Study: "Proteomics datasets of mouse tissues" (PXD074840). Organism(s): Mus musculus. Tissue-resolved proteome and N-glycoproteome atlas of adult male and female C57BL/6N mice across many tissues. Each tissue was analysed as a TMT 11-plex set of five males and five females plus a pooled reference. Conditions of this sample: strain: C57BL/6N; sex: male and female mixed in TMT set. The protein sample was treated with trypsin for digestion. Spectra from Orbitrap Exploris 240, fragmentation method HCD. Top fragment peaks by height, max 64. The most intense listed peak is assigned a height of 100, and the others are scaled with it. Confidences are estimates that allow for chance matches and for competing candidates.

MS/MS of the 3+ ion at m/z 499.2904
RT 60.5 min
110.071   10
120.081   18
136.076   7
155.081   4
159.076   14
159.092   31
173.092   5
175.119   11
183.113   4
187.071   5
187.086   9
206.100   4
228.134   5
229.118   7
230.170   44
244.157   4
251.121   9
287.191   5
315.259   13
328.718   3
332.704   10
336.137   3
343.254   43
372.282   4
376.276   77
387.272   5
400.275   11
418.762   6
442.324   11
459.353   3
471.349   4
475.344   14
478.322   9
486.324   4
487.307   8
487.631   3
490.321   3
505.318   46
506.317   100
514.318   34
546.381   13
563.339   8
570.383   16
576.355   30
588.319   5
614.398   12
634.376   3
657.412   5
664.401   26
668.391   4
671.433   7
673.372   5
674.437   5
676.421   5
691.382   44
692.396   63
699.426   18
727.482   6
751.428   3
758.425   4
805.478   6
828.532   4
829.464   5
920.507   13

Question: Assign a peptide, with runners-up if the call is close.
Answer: [TMT6plex]-LYWIDAEK[TMT6plex]
Est. probability: 0.99

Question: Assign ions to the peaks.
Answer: 376.276 (y1) | 505.318 (y2) | 576.355 (y3) | 691.382 (y4) | 343.254 (b1) | 506.317 (b2) | 692.396 (b3) | 805.478 (b4) | 920.507 (b5) | 487.307 (y2-18) | 244.157 (y2-18^2) | 673.372 (y4-18) | 315.259 (a1) | 478.322 (a2) | 664.401 (a3) | 159.076 (internal DA-28) | 187.071 (internal DA) | 229.118 (internal ID) | 136.076 (Y immonium) | 159.092 (W immonium) | 230.170 (tag ion)

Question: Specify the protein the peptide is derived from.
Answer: Low-density lipoprotein receptor-related protein 2 (Lrp2, A2ARV4), residues 3243 to 3250.

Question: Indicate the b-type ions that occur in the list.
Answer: b1, b2, b3, b4 and b5.

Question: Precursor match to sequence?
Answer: Expected m/z 499.2902; deviation +0.4 ppm.